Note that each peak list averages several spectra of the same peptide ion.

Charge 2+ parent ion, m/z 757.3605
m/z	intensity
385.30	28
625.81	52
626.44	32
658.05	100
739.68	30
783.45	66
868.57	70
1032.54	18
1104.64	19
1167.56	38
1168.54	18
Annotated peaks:
658.05,y12^2+
783.45,b8
868.57,y8
1167.56,b12
1168.54,b12 iso1
Best match: AAGPAM(ox)MHPSEAVTK (confidence 0.45); else AAGPAMM(ox)HPSEAVTK (confidence 0.45)
These differ only in where the modification sits.

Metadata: Species of origin: Zea mays. MS/MS fragmentation: HCD. Fragment m/z values are accurate only to about 0.5.